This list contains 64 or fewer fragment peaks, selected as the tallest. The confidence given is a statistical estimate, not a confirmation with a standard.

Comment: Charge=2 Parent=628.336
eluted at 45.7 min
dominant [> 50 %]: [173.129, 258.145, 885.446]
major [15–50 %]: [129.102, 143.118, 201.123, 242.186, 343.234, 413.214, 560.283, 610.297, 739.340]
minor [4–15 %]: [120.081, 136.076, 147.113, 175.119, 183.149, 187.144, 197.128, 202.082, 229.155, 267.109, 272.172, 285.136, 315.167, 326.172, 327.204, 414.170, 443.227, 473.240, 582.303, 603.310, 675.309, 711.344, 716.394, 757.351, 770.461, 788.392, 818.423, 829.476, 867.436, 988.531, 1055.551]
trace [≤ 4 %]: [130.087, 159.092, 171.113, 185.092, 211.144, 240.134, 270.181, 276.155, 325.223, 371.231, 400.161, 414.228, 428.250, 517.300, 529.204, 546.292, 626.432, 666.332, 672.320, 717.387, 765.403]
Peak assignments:
y_1 147.113
y_2 276.155
y_3 413.214
y_4 560.283
y_5 675.309
y_6 788.392
y_7 885.446
y_7^2 443.227
y_9 1055.551
b_2 201.123
b_3 258.145
b_4 371.231
y_1-18 129.102
y_1-17 130.087
y_7-18 867.436
b_3-18 240.134
a_2 173.129
a_4 343.234
int. LG-28 143.118
int. LG 171.113
int. IP-28 183.149
int. IP 211.144
int. HE 267.109
int. FH 285.136
int. PLD 326.172
int. DFH 400.161
int. PLDF 473.240
int. DFHE 529.204
int. PLDFH 610.297
int. PLDFHE 739.340
F immonium 120.081
Peptide candidates: {"SLGIPLDFHEK": "confident, 99%"}
Elemental formula: C58H90N14O17; Monoisotopic mass: 1254.6608 Da; Intensity explained: 76%; Cleavages seen: 9 of 10; Observed mass: 1254.657 Da; Residues the ladder does not order: S1-L2

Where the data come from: Digest: trypsin. Instrument and fragmentation method: Q Exactive Plus, HCD.